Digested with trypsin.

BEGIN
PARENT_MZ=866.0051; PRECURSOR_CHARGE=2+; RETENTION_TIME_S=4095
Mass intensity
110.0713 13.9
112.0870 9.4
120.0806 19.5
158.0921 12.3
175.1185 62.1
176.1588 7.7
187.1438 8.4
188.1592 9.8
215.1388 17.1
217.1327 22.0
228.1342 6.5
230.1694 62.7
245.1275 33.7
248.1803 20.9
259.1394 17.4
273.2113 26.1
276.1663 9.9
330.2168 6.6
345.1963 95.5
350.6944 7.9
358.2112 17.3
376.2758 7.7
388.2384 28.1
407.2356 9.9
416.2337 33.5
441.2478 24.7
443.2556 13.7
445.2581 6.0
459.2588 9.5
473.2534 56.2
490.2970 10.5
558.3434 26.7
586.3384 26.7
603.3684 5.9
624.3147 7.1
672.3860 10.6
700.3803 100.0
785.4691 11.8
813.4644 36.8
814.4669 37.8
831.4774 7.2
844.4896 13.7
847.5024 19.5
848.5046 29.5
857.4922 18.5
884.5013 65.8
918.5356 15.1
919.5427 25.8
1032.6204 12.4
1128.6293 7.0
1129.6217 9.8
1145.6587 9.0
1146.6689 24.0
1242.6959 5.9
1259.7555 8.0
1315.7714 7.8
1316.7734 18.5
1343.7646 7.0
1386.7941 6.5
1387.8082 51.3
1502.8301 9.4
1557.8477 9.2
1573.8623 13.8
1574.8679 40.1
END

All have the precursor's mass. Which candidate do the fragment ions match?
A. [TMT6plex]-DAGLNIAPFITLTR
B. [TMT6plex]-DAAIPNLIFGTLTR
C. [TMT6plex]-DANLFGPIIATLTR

A fits best. Ion types: b and y; matched: 15 for A, 7 for B and 7 for C.

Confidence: 0.99
Fragment assignments:
175.1185,y(1)
276.1663,y(2)
490.2970,y(4)
847.5024,y(7)
918.5356,y(8)
1145.6587,y(10)
1315.7714,y(12)
345.1963,b(1)
416.2337,b(2)
473.2534,b(3)
586.3384,b(4)
700.3803,b(5)
813.4644,b(6)
884.5013,b(7)
1128.6293,b(9)
158.0921,y(1)-NH3
259.1394,y(2)-NH3
388.2384,a(2)
445.2581,a(3)
558.3434,a(4)
672.3860,a(5)
785.4691,a(6)
857.4922,p-NH3++
187.1438,int. IT-CO
215.1388,int. IT
217.1327,int. PF-CO
228.1342,int. LN
245.1275,int. PF
358.2112,int. PFI
459.2588,int. PFIT
112.0870,immonium R-NH3
120.0806,immonium F
230.1694,intact tag
814.4669,b(6) isotope